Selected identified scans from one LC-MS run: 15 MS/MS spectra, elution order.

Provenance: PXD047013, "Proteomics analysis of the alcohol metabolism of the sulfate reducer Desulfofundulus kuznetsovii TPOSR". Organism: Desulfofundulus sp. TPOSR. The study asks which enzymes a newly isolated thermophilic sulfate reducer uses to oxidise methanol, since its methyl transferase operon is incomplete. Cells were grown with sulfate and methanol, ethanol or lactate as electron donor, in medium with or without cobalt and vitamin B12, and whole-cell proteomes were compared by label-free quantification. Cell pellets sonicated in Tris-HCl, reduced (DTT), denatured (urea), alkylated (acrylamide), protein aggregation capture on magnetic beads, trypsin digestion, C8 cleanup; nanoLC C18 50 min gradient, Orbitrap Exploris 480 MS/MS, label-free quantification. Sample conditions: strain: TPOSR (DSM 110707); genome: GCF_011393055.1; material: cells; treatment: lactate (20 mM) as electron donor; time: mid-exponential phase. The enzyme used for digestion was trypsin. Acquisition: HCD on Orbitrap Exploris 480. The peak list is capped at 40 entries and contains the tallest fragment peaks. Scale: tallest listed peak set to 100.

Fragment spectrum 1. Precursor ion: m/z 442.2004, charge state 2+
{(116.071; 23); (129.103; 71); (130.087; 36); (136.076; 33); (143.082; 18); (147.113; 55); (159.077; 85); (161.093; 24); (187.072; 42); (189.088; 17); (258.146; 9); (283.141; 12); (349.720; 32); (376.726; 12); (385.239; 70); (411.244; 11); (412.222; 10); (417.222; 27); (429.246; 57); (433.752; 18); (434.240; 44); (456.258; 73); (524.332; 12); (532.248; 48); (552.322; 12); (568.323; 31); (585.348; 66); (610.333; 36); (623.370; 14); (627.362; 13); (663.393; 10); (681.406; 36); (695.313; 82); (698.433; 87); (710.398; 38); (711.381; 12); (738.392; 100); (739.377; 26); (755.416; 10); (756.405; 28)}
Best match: STYDQNR, probability 95%
Order taken from the database: S1-T2, Q5-R7
Peak labels:
{(116.071; 23) ?; (129.103; 71) ?; (130.087; 36) ?; (136.076; 33) Imm-Y; (143.082; 18) ?; (147.113; 55) ?; (159.077; 85) ?; (161.093; 24) a2+; (187.072; 42) ?; (189.088; 17) b2+; (258.146; 9) ?; (283.141; 12) ?; (349.720; 32) ?; (376.726; 12) ?; (385.239; 70) ?; (411.244; 11) ?; (412.222; 10) ?; (417.222; 27) y3+; (429.246; 57) ?; (433.752; 18) ?; (434.240; 44) ?; (456.258; 73) ?; (524.332; 12) ?; (532.248; 48) y4+; (552.322; 12) ?; (568.323; 31) ?; (585.348; 66) ?; (610.333; 36) ?; (623.370; 14) ?; (627.362; 13) ?; (663.393; 10) ?; (681.406; 36) ?; (695.313; 82) y5+; (698.433; 87) ?; (710.398; 38) ?; (711.381; 12) ?; (738.392; 100) ?; (739.377; 26) ?; (755.416; 10) ?; (756.405; 28) ?}
Looks chimeric with: DAIRPGQK (2+), giving y1+ 147.113, b2+ 187.072, y4+ 429.246, b4+ 456.258, y5+ 585.348, b6+ 610.333, y6+ 698.433, b7+ 738.392

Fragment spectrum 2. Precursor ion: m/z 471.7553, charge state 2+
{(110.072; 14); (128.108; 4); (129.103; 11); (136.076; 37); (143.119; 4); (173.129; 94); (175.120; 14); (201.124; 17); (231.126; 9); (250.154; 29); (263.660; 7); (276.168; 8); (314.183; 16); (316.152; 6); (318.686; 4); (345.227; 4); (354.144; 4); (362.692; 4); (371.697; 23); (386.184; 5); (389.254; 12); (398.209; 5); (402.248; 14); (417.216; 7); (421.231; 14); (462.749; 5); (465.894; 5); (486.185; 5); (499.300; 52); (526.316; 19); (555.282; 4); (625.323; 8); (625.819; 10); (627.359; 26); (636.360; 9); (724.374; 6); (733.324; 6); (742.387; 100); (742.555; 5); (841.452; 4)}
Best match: TVDTHITR, probability 99%
Order taken from the database: none
Peak labels:
{(110.072; 14) Imm-H; (128.108; 4) ?; (129.103; 11) ?; (136.076; 37) ?; (143.119; 4) ?; (173.129; 94) a2+; (175.120; 14) y1+; (201.124; 17) b2+; (231.126; 9) ?; (250.154; 29) ?; (263.660; 7) y4++; (276.168; 8) y2+; (314.183; 16) y5++; (316.152; 6) b3+; (318.686; 4) ?; (345.227; 4) ?; (354.144; 4) int DTH; (362.692; 4) y6-H2O++; (371.697; 23) y6++; (386.184; 5) ?; (389.254; 12) y3+; (398.209; 5) ?; (402.248; 14) ?; (417.216; 7) ?; (421.231; 14) y7++; (462.749; 5) precursor-H2O++; (465.894; 5) ?; (486.185; 5) ?; (499.300; 52) ?; (526.316; 19) y4+; (555.282; 4) ?; (625.323; 8) ?; (625.819; 10) ?; (627.359; 26) y5+; (636.360; 9) ?; (724.374; 6) y6-H2O+; (733.324; 6) ?; (742.387; 100) y6+; (742.555; 5) ?; (841.452; 4) y7+}

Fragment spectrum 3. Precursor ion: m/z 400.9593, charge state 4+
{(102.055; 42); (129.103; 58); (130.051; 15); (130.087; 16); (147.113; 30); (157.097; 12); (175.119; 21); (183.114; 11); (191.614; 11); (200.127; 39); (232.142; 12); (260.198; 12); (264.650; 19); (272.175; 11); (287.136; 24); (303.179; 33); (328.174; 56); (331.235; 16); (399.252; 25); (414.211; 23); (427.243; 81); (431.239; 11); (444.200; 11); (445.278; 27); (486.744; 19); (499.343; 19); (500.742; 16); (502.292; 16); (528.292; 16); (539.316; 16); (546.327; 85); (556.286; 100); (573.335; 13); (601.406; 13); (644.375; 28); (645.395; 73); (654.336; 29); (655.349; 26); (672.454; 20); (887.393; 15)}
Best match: YHEKEAEIVAQAGR, probability 90%
Order taken from the database: Y1-E7, V9-A10
Peak labels:
{(102.055; 42) Imm-E; (129.103; 58) ?; (130.051; 15) ?; (130.087; 16) ?; (147.113; 30) ?; (157.097; 12) ?; (175.119; 21) y1+; (183.114; 11) ?; (191.614; 11) ?; (200.127; 39) ?; (232.142; 12) y2+; (260.198; 12) ?; (264.650; 19) ?; (272.175; 11) ?; (287.136; 24) ?; (303.179; 33) y3+; (328.174; 56) ?; (331.235; 16) ?; (399.252; 25) ?; (414.211; 23) y4-NH3+; (427.243; 81) ?; (431.239; 11) y4+; (444.200; 11) b7++; (445.278; 27) ?; (486.744; 19) ?; (499.343; 19) ?; (500.742; 16) b8++; (502.292; 16) ?; (528.292; 16) ?; (539.316; 16) ?; (546.327; 85) ?; (556.286; 100) ?; (573.335; 13) ?; (601.406; 13) ?; (644.375; 28) ?; (645.395; 73) ?; (654.336; 29) ?; (655.349; 26) ?; (672.454; 20) ?; (887.393; 15) b7+}
Looks chimeric with: GRNVEVTNALK (3+), giving y1+ 147.113, y2+ 260.198, b3+ 328.174, y3+ 331.235, b4+ 427.243, y4+ 445.278, y5+ 546.327, b5+ 556.286, y6+ 645.395

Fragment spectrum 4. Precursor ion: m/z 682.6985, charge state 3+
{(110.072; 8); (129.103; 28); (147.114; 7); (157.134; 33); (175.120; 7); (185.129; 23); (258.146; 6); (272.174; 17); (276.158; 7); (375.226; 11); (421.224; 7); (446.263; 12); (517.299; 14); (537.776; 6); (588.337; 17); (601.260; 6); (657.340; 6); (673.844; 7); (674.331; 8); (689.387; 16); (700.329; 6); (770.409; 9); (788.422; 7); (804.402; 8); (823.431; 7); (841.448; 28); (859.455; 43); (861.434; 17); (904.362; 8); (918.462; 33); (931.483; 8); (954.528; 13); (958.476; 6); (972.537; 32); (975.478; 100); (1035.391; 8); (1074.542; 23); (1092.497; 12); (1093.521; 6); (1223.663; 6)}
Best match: ALADSKATTIVGGGDTAAAVEK, probability 99%
Order taken from the database: A1-L2, A3-T9
Peak labels:
{(110.072; 8) ?; (129.103; 28) y1-H2O+; (147.114; 7) y1+; (157.134; 33) a2+; (175.120; 7) ?; (185.129; 23) b2+; (258.146; 6) y2-H2O+; (272.174; 17) ?; (276.158; 7) y2+; (375.226; 11) y3+; (421.224; 7) b9-H2O++; (446.263; 12) y4+; (517.299; 14) y5+; (537.776; 6) y12++; (588.337; 17) y6+; (601.260; 6) ?; (657.340; 6) ?; (673.844; 7) ?; (674.331; 8) ?; (689.387; 16) y7+; (700.329; 6) ?; (770.409; 9) ?; (788.422; 7) ?; (804.402; 8) y8+; (823.431; 7) ?; (841.448; 28) b9-H2O+; (859.455; 43) b9+; (861.434; 17) y9+; (904.362; 8) ?; (918.462; 33) y10+; (931.483; 8) y20++; (954.528; 13) b10-H2O+; (958.476; 6) ?; (972.537; 32) b10+; (975.478; 100) y11+; (1035.391; 8) ?; (1074.542; 23) y12+; (1092.497; 12) ?; (1093.521; 6) ?; (1223.663; 6) ?}

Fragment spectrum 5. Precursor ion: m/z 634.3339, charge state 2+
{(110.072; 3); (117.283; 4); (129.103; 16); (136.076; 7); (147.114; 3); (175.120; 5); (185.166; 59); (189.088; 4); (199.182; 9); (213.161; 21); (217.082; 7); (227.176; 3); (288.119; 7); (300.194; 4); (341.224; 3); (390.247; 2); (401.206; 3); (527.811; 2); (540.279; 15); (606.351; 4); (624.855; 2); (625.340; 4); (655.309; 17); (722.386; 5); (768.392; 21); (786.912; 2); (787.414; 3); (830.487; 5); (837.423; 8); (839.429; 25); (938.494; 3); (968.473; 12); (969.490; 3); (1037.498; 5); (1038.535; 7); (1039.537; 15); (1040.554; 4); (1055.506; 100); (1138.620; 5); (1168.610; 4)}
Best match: VISEALDTTYR, probability 99%
Order taken from the database: V1-I2, T8-Y10
Peak labels:
{(110.072; 3) ?; (117.283; 4) ?; (129.103; 16) ?; (136.076; 7) Imm-Y; (147.114; 3) ?; (175.120; 5) y1+; (185.166; 59) a2+; (189.088; 4) int SE-CO; (199.182; 9) ?; (213.161; 21) b2+; (217.082; 7) int SE; (227.176; 3) ?; (288.119; 7) int SEA; (300.194; 4) b3+; (341.224; 3) ?; (390.247; 2) ?; (401.206; 3) int ISEA; (527.811; 2) ?; (540.279; 15) y4+; (606.351; 4) ?; (624.855; 2) ?; (625.340; 4) ?; (655.309; 17) y5+; (722.386; 5) ?; (768.392; 21) y6+; (786.912; 2) ?; (787.414; 3) ?; (830.487; 5) ?; (837.423; 8) ?; (839.429; 25) y7+; (938.494; 3) ?; (968.473; 12) y8+; (969.490; 3) ?; (1037.498; 5) y9-H2O+; (1038.535; 7) ?; (1039.537; 15) ?; (1040.554; 4) ?; (1055.506; 100) y9+; (1138.620; 5) ?; (1168.610; 4) ?}

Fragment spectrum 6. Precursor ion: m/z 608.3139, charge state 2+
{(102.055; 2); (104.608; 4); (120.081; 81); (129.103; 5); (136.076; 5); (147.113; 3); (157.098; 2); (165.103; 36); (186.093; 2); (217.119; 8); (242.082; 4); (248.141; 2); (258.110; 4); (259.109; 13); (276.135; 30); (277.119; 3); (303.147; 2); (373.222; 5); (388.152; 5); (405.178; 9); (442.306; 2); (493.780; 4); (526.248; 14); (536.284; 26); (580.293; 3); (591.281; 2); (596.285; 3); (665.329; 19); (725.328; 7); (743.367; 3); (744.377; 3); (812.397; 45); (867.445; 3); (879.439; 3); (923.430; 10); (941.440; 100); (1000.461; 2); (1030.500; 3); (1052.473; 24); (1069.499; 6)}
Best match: DNPFHYPVVK, probability 90%
Order taken from the database: D1-N2, P3-Y6, P7-V9
Peak labels:
{(102.055; 2) ?; (104.608; 4) ?; (120.081; 81) Imm-F; (129.103; 5) y1-H2O+; (136.076; 5) Imm-Y; (147.113; 3) y1+; (157.098; 2) ?; (165.103; 36) ?; (186.093; 2) ?; (217.119; 8) ?; (242.082; 4) ?; (248.141; 2) ?; (258.110; 4) ?; (259.109; 13) ?; (276.135; 30) ?; (277.119; 3) ?; (303.147; 2) ?; (373.222; 5) ?; (388.152; 5) ?; (405.178; 9) ?; (442.306; 2) y4+; (493.780; 4) y8++; (526.248; 14) b9-H2O++; (536.284; 26) ?; (580.293; 3) ?; (591.281; 2) ?; (596.285; 3) ?; (665.329; 19) ?; (725.328; 7) ?; (743.367; 3) ?; (744.377; 3) ?; (812.397; 45) ?; (867.445; 3) ?; (879.439; 3) ?; (923.430; 10) ?; (941.440; 100) ?; (1000.461; 2) ?; (1030.500; 3) ?; (1052.473; 24) b9-NH3+; (1069.499; 6) b9+}

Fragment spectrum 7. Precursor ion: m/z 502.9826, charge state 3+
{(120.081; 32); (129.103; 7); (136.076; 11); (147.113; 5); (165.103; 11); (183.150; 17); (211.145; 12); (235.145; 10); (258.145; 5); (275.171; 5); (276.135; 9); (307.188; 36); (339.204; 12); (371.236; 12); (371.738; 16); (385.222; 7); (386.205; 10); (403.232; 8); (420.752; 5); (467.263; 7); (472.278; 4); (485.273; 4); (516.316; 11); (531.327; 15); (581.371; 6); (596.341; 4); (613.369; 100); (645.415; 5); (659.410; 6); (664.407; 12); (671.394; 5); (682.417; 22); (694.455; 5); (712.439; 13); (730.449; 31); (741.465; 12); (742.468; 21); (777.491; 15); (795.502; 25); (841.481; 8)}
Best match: EKLTPLLVPLQQK, probability 99%
Order taken from the database: E1-K2, L3-T4, P5-L6
Peak labels:
{(120.081; 32) ?; (129.103; 7) y1-H2O+; (136.076; 11) ?; (147.113; 5) y1+; (165.103; 11) ?; (183.150; 17) int PL-CO; (211.145; 12) int PL; (235.145; 10) ?; (258.145; 5) b2+; (275.171; 5) y2+; (276.135; 9) ?; (307.188; 36) y5++; (339.204; 12) int PLQ; (371.236; 12) ?; (371.738; 16) ?; (385.222; 7) y3-H2O+; (386.205; 10) y3-NH3+; (403.232; 8) y3+; (420.752; 5) ?; (467.263; 7) int PLQQ; (472.278; 4) b4+; (485.273; 4) ?; (516.316; 11) y4+; (531.327; 15) ?; (581.371; 6) ?; (596.341; 4) y5-NH3+; (613.369; 100) y5+; (645.415; 5) ?; (659.410; 6) ?; (664.407; 12) b6-H2O+; (671.394; 5) ?; (682.417; 22) b6+; (694.455; 5) ?; (712.439; 13) y6+; (730.449; 31) ?; (741.465; 12) ?; (742.468; 21) ?; (777.491; 15) b7-H2O+; (795.502; 25) b7+; (841.481; 8) ?}

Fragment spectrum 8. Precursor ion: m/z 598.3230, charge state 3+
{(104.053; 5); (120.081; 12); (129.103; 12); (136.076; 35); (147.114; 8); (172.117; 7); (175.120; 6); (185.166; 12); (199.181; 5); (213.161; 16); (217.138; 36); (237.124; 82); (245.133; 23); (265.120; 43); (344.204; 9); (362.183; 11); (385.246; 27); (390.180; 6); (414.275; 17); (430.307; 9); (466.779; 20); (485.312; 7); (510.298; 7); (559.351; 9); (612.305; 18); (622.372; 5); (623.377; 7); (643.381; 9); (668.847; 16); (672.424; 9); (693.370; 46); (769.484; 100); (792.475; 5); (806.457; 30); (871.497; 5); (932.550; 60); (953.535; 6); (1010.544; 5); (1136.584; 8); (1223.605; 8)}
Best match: MIVLLSNDDGIHAPGLK, probability 90%
Order taken from the database: M1-I2, N7-D9, G10-I11, P14-L16
Peak labels:
{(104.053; 5) Imm-M; (120.081; 12) ?; (129.103; 12) y1-H2O+; (136.076; 35) ?; (147.114; 8) y1+; (172.117; 7) ?; (175.120; 6) ?; (185.166; 12) ?; (199.181; 5) ?; (213.161; 16) ?; (217.138; 36) a2+; (237.124; 82) ?; (245.133; 23) b2+; (265.120; 43) ?; (344.204; 9) b3+; (362.183; 11) ?; (385.246; 27) ?; (390.180; 6) ?; (414.275; 17) y4+; (430.307; 9) ?; (466.779; 20) ?; (485.312; 7) y5+; (510.298; 7) ?; (559.351; 9) ?; (612.305; 18) y12++; (622.372; 5) y6+; (623.377; 7) ?; (643.381; 9) ?; (668.847; 16) y13++; (672.424; 9) ?; (693.370; 46) ?; (769.484; 100) ?; (792.475; 5) y8+; (806.457; 30) ?; (871.497; 5) ?; (932.550; 60) ?; (953.535; 6) ?; (1010.544; 5) ?; (1136.584; 8) y11+; (1223.605; 8) y12+}

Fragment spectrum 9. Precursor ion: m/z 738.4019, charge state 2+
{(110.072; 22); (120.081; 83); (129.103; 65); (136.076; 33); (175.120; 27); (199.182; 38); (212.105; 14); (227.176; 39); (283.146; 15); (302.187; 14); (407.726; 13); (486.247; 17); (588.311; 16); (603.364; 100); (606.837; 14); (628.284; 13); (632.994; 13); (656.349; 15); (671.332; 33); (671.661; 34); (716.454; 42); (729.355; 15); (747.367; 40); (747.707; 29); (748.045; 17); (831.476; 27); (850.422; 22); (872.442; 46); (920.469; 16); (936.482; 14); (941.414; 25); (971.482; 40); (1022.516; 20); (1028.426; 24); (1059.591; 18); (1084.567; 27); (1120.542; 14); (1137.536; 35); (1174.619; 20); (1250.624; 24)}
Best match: LLLDTANFGDQLR, probability 90%
Order taken from the database: L3-T5, A6-F8, G9-L12
Peak labels:
{(110.072; 22) ?; (120.081; 83) Imm-F; (129.103; 65) ?; (136.076; 33) ?; (175.120; 27) y1+; (199.182; 38) a2+; (212.105; 14) ?; (227.176; 39) b2+; (283.146; 15) ?; (302.187; 14) ?; (407.726; 13) ?; (486.247; 17) ?; (588.311; 16) y5+; (603.364; 100) ?; (606.837; 14) ?; (628.284; 13) ?; (632.994; 13) ?; (656.349; 15) ?; (671.332; 33) ?; (671.661; 34) ?; (716.454; 42) ?; (729.355; 15) ?; (747.367; 40) ?; (747.707; 29) ?; (748.045; 17) ?; (831.476; 27) ?; (850.422; 22) ?; (872.442; 46) ?; (920.469; 16) y8+; (936.482; 14) ?; (941.414; 25) ?; (971.482; 40) ?; (1022.516; 20) ?; (1028.426; 24) ?; (1059.591; 18) ?; (1084.567; 27) ?; (1120.542; 14) ?; (1137.536; 35) ?; (1174.619; 20) ?; (1250.624; 24) ?}

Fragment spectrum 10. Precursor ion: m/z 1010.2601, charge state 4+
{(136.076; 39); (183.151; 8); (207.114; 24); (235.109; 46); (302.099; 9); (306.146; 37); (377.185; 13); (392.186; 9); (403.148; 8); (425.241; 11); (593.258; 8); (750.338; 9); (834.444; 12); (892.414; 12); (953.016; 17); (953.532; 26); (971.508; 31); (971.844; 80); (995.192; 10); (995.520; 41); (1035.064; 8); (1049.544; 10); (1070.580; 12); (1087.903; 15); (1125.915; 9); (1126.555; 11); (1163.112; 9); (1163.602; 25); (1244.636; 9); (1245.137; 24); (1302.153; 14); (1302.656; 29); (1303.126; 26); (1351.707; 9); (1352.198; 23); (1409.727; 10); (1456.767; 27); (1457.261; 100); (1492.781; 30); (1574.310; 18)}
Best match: YAAATDADLYAPIVDYGEAYPNRKPGNLGYVSYAQLK, probability 90%
Order taken from the database: Y1-A2, T5-D6, A7-L9, P12-I13, G17-Y20, P21-K24, P25-G29, Y30-K37
Peak labels:
{(136.076; 39) Imm-Y; (183.151; 8) ?; (207.114; 24) a2+; (235.109; 46) b2+; (302.099; 9) int DAD; (306.146; 37) b3+; (377.185; 13) b4+; (392.186; 9) int DLY; (403.148; 8) int TDAD; (425.241; 11) int PIVD; (593.258; 8) b6+; (750.338; 9) ?; (834.444; 12) ?; (892.414; 12) b9+; (953.016; 17) y17++; (953.532; 26) ?; (971.508; 31) y8+; (971.844; 80) ?; (995.192; 10) y27+++; (995.520; 41) ?; (1035.064; 8) ?; (1049.544; 10) y28+++; (1070.580; 12) ?; (1087.903; 15) ?; (1125.915; 9) ?; (1126.555; 11) ?; (1163.112; 9) y21++; (1163.602; 25) ?; (1244.636; 9) y22++; (1245.137; 24) y22++ isotope; (1302.153; 14) y23++; (1302.656; 29) y23++ isotope; (1303.126; 26) ?; (1351.707; 9) y24++; (1352.198; 23) y24++ isotope; (1409.727; 10) y13+; (1456.767; 27) y26++; (1457.261; 100) ?; (1492.781; 30) ?; (1574.310; 18) ?}

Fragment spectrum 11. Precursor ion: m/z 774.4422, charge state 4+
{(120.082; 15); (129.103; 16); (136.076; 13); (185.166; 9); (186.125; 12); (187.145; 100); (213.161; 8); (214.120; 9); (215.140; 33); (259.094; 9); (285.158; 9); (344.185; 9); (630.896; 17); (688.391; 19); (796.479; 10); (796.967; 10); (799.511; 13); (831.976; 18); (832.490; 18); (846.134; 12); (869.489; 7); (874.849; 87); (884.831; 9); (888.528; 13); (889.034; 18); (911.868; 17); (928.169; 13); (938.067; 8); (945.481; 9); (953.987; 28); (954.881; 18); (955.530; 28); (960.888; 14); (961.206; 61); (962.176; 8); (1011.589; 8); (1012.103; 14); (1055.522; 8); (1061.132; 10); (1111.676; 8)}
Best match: TLEEPPAHVVFVLATTEPHKVPLTILSR, probability 90%
Order taken from the database: T1-L2, P5-V9, T15-E17, P18-V21, P22-R28
Peak labels:
{(120.082; 15) Imm-F; (129.103; 16) ?; (136.076; 13) ?; (185.166; 9) int VL-CO; (186.125; 12) ?; (187.145; 100) a2+; (213.161; 8) int VL; (214.120; 9) ?; (215.140; 33) b2+; (259.094; 9) int EE; (285.158; 9) ?; (344.185; 9) b3+; (630.896; 17) y11++; (688.391; 19) ?; (796.479; 10) y14++; (796.967; 10) ?; (799.511; 13) y7+; (831.976; 18) y15++; (832.490; 18) ?; (846.134; 12) ?; (869.489; 7) ?; (874.849; 87) y24+++; (884.831; 9) ?; (888.528; 13) y16++; (889.034; 18) y16++ isotope; (911.868; 17) ?; (928.169; 13) ?; (938.067; 8) y17++; (945.481; 9) ?; (953.987; 28) ?; (954.881; 18) ?; (955.530; 28) ?; (960.888; 14) y26+++; (961.206; 61) ?; (962.176; 8) ?; (1011.589; 8) y18++; (1012.103; 14) ?; (1055.522; 8) ?; (1061.132; 10) y19++; (1111.676; 8) ?}

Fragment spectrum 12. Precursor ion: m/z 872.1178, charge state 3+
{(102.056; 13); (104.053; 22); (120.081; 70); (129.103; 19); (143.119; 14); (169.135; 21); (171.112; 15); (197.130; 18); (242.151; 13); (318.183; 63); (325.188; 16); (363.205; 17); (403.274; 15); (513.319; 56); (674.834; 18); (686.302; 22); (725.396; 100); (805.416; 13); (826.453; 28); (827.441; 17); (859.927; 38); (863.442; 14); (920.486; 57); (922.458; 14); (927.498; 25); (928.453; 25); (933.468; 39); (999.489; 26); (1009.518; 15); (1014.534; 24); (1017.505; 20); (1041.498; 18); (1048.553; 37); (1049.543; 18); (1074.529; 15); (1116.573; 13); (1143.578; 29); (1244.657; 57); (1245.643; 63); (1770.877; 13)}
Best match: VAFLPTGDSEVELLESTTPDGPIAR, probability 90%
Order taken from the database: V1-A2, L4-E10, E12-L14, P19-D20, G21-R25
Peak labels:
{(102.056; 13) Imm-E; (104.053; 22) ?; (120.081; 70) Imm-F; (129.103; 19) ?; (143.119; 14) a2+; (169.135; 21) ?; (171.112; 15) b2+; (197.130; 18) ?; (242.151; 13) ?; (318.183; 63) b3+; (325.188; 16) ?; (363.205; 17) y7++; (403.274; 15) ?; (513.319; 56) y5+; (674.834; 18) ?; (686.302; 22) ?; (725.396; 100) y7+; (805.416; 13) ?; (826.453; 28) y8+; (827.441; 17) ?; (859.927; 38) ?; (863.442; 14) ?; (920.486; 57) ?; (922.458; 14) ?; (927.498; 25) y9+; (928.453; 25) ?; (933.468; 39) ?; (999.489; 26) b10-H2O+; (1009.518; 15) ?; (1014.534; 24) y10+; (1017.505; 20) b10+; (1041.498; 18) ?; (1048.553; 37) ?; (1049.543; 18) ?; (1074.529; 15) ?; (1116.573; 13) b11+; (1143.578; 29) y11+; (1244.657; 57) ?; (1245.643; 63) ?; (1770.877; 13) b17-H2O+}

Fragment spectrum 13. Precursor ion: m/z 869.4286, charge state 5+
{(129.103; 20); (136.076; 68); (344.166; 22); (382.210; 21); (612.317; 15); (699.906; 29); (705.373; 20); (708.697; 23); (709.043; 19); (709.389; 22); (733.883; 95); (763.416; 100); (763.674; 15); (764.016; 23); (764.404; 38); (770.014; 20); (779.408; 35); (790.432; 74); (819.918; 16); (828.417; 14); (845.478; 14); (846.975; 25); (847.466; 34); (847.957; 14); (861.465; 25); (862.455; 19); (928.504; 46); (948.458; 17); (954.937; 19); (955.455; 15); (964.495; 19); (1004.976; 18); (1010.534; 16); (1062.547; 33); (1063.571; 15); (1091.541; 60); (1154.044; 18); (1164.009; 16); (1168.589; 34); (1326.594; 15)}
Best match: TLKDAM(ox)NEAM(ox)RDWVTNVDTTYYLIGSVAGPHPYPVMVR, probability 90%
Order taken from the database: T1-N16, D18-Y21, S26-V27, A28-H31, Y33-R38
Peak labels:
{(129.103; 20) ?; (136.076; 68) Imm-Y; (344.166; 22) ?; (382.210; 21) ?; (612.317; 15) y11++; (699.906; 29) ?; (705.373; 20) y13++; (708.697; 23) ?; (709.043; 19) ?; (709.389; 22) ?; (733.883; 95) y14++; (763.416; 100) ?; (763.674; 15) ?; (764.016; 23) ?; (764.404; 38) y6+; (770.014; 20) ?; (779.408; 35) y21+++; (790.432; 74) y15++; (819.918; 16) ?; (828.417; 14) ?; (845.478; 14) ?; (846.975; 25) y16++; (847.466; 34) ?; (847.957; 14) ?; (861.465; 25) y7+; (862.455; 19) ?; (928.504; 46) y17++; (948.458; 17) ?; (954.937; 19) b16++; (955.455; 15) ?; (964.495; 19) ?; (1004.976; 18) ?; (1010.534; 16) ?; (1062.547; 33) ?; (1063.571; 15) ?; (1091.541; 60) ?; (1154.044; 18) b20-H2O++; (1164.009; 16) ?; (1168.589; 34) y21++; (1326.594; 15) ?}

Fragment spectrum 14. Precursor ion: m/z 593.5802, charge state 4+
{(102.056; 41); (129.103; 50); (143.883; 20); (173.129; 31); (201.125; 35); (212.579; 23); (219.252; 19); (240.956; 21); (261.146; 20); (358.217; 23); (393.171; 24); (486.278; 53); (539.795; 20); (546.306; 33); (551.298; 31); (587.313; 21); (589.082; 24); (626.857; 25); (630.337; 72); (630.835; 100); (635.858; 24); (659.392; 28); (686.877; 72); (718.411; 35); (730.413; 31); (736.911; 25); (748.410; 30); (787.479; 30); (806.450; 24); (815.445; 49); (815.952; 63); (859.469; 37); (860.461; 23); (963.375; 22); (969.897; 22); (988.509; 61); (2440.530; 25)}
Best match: KDAEKAVSAVLSAIEEALARGDK, probability 90%
Order taken from the database: D2-V7, S8-V10, S12-A13, A19-K23
Peak labels:
{(102.056; 41) Imm-E; (129.103; 50) y1-H2O+; (143.883; 20) ?; (173.129; 31) int LS-CO; (201.125; 35) int LS; (212.579; 23) ?; (219.252; 19) ?; (240.956; 21) ?; (261.146; 20) ?; (358.217; 23) ?; (393.171; 24) ?; (486.278; 53) ?; (539.795; 20) ?; (546.306; 33) y5+; (551.298; 31) y10++; (587.313; 21) ?; (589.082; 24) precursor-H2O++++; (626.857; 25) b13-H2O++; (630.337; 72) y12++; (630.835; 100) y12++ isotope; (635.858; 24) b13++; (659.392; 28) y6+; (686.877; 72) y13++; (718.411; 35) ?; (730.413; 31) y7+; (736.911; 25) ?; (748.410; 30) y22+++; (787.479; 30) ?; (806.450; 24) y16-H2O++; (815.445; 49) y16++; (815.952; 63) y16++ isotope; (859.469; 37) y8+; (860.461; 23) ?; (963.375; 22) ?; (969.897; 22) ?; (988.509; 61) y9+; (2440.530; 25) ?}

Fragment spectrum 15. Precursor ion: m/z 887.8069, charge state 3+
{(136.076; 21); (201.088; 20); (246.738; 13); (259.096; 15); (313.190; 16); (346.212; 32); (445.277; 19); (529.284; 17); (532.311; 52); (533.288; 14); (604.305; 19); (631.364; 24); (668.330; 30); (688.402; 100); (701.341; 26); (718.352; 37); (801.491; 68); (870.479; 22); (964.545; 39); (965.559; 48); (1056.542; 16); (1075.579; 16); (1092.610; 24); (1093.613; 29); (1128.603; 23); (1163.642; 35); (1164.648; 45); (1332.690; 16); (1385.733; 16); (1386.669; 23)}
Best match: IFTGNANPQLAEEIAQYLGVSVGAAK, probability 90%
Order taken from the database: I1-A6, P8-L10, A11-I14, G19-V20, G23-K26
Peak labels:
{(136.076; 21) Imm-Y; (201.088; 20) int AE; (246.738; 13) ?; (259.096; 15) ?; (313.190; 16) int QLA; (346.212; 32) y4+; (445.277; 19) y5+; (529.284; 17) ?; (532.311; 52) y6+; (533.288; 14) ?; (604.305; 19) b6+; (631.364; 24) ?; (668.330; 30) int PQLAEE; (688.402; 100) y8+; (701.341; 26) ?; (718.352; 37) b7+; (801.491; 68) y9+; (870.479; 22) ?; (964.545; 39) y10+; (965.559; 48) ?; (1056.542; 16) b10+; (1075.579; 16) y11-NH3+; (1092.610; 24) y11+; (1093.613; 29) y11+ isotope; (1128.603; 23) ?; (1163.642; 35) y12+; (1164.648; 45) y12+ isotope; (1332.690; 16) ?; (1385.733; 16) ?; (1386.669; 23) ?}